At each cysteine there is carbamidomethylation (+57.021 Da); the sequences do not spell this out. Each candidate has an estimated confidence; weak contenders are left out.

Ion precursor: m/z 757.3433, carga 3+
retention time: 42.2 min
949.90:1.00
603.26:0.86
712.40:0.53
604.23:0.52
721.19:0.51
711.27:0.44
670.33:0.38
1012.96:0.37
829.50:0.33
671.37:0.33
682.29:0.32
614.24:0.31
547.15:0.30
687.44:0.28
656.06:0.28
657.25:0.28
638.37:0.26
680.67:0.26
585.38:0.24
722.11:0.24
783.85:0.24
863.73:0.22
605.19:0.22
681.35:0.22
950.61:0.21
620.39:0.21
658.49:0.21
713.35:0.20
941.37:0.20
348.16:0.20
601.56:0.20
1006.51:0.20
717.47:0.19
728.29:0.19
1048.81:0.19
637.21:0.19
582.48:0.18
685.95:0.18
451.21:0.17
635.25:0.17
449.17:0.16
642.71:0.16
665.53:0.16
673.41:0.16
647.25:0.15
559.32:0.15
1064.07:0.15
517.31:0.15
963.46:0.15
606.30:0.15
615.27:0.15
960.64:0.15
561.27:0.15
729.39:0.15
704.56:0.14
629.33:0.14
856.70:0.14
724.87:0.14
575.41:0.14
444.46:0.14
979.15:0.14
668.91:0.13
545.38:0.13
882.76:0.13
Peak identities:
444.46: y4
559.32: y5
687.44: y6
829.50: y8
960.64: y9
582.48: b11 2+
656.06: b12 2+
721.19: b13 2+
856.70: b16 2+
963.46: b18 2+
1012.96: b19 2+
1048.81: b20 2+
712.40: b13-H2O 2+
Rank 1: ADRDESSPYAAM(+15.99)MAAQDVVAR
ID confidence: fair, 80%
Could also be: ADRDESSPYAAMM(+15.99)AAQDVVAR [speculative, 15%]
These differ only in where the modification sits.
Taxon: Trypanosoma cruzi

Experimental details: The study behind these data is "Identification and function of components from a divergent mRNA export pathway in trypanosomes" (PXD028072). Taxon: Trypanosoma cruzi Dm28c. Conditions of this sample: strain: Dm28c; genotype: wild type. Digestion was done with trypsin. Instrument for these spectra: LTQ Orbitrap XL ETD. MS2 resolution: low (0.5 m/z tolerance).